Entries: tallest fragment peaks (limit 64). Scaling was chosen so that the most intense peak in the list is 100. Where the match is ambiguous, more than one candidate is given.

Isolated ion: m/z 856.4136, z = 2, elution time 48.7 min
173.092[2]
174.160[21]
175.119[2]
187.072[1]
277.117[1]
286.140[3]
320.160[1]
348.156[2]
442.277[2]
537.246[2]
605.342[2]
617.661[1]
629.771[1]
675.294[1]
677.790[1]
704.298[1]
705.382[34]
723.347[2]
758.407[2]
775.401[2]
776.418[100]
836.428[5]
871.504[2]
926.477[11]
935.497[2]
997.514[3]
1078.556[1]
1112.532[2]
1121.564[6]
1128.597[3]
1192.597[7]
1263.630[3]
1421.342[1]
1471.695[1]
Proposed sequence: TAFEAADAVISVSAGM(ox)R
Confidence: 0.90
Mods: oxidation on M16 | Molecular formula: C72H118N20O26S | Precursor mass error: -7.0 ppm | Explained intensity: 15% | Observed mass: 1710.813 Da | Order taken from the database: T1-A2, D7-A8, S11-V12, S13-M16
Ions assigned:
173.09,b2
175.12,y1
320.16,b3
537.25,y5
723.35,y7
836.43,y8
871.50,y9-CH4SO
935.50,y9
1121.56,y11
1128.60,y12-CH4SO
1192.60,y12
1263.63,y13

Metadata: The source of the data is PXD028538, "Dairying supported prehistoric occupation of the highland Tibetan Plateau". Conditions of this sample: extract: SP3 protein extraction, tryptic peptides. The digesting enzyme was trypsin. These spectra were measured on Q Exactive.